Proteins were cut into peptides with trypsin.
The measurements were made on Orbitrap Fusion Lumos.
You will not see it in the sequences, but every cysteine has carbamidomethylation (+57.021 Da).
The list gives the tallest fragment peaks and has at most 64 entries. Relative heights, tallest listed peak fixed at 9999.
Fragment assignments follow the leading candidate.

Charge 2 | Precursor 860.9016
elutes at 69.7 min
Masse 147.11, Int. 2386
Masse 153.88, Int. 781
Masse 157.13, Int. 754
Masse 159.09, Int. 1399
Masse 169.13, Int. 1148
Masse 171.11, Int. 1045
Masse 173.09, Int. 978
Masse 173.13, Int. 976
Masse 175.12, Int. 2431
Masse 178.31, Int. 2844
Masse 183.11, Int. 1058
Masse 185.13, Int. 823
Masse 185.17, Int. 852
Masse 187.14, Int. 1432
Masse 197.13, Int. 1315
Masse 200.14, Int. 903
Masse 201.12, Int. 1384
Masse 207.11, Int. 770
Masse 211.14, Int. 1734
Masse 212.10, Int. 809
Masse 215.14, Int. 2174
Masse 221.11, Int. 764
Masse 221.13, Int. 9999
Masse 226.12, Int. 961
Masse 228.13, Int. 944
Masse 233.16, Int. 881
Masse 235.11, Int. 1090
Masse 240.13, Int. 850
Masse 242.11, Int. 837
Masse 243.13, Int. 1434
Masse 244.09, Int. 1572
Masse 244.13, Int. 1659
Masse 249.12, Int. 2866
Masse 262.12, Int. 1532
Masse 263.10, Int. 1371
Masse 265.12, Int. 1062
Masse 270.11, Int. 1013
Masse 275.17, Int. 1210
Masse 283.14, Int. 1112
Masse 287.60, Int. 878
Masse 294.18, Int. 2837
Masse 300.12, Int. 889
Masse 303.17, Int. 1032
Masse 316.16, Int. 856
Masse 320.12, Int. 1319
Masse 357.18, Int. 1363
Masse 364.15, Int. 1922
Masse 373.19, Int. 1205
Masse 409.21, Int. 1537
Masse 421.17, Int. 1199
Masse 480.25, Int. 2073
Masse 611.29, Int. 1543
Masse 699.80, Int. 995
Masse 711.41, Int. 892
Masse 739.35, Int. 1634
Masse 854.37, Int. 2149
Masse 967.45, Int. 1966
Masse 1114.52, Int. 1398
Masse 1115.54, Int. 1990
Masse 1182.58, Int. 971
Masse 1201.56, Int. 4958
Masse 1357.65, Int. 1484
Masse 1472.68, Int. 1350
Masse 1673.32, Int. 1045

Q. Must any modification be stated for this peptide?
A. No modification to report.

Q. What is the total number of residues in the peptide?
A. The peptide is 15 residues long.

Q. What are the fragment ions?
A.
147.11 y1
294.18 y2
409.21 y3
480.25 y4
611.29 y5
739.35 y6
854.37 y7
967.45 y8
1114.52 y9
1201.56 y10
1357.65 y12
1472.68 y13
249.12 b2
364.15 b3
421.17 b4
221.13 a2
207.11 int. SF-28
226.12 int. GVS-18
235.11 int. SF
244.09 int. DQ
244.13 int. GVS
263.10 int. FD
320.12 int. FDG
357.18 int. LDQ

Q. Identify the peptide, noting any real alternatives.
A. TFDGVSFLDQMADFK (prob. 0.99)

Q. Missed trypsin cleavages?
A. None.